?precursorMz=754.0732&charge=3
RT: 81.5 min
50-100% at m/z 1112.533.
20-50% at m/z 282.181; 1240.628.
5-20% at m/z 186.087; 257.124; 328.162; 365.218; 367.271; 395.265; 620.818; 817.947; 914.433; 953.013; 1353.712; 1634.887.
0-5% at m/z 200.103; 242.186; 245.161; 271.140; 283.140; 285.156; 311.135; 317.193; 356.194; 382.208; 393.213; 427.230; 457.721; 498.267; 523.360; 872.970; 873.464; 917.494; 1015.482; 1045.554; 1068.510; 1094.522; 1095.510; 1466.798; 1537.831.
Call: AVGQAAQPALLKPTPNQEEAAR - very high
Elemental formula: C97H162N30O32; Theoretical neutral mass: 2259.1971 Da; Error: +0.3 ppm; Cleavages seen: 13 of 21; Taxon: Chlorobaculum tepidum; Peptide ends: one end was not made by the enzyme
Fragment matches: 317.193 [y3], 914.433 [y8], 457.721 [y8²⁺], 1015.482 [y9], 1112.533 [y10], 1240.628 [y11], 620.818 [y11²⁺], 1353.712 [y12], 1466.798 [y13], 1537.831 [y14], 1634.887 [y15], 817.947 [y15²⁺], 917.494 [y17²⁺], 953.013 [y18²⁺], 1045.554 [y20²⁺], 356.194 [b4], 427.230 [b5], 498.267 [b6], 1094.522 [y10-H2O], 1095.510 [y10-NH3], 872.970 [y16-H2O²⁺], 873.464 [y16-NH3²⁺], 186.087 [int. GQ], 200.103 [int. QA], 242.186 [int. LK], 257.124 [int. GQA], 271.140 [int. QAA], 282.181 [int. PAL], 285.156 [int. VGQ], 328.162 [int. GQAA], 395.265 [int. PALL], 523.360 [int. PALLK]

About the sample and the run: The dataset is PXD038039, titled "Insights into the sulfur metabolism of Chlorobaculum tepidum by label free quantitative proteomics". Sample: Chlorobaculum tepidum TLS. The protease here was trypsin. Fragmentation method: HCD.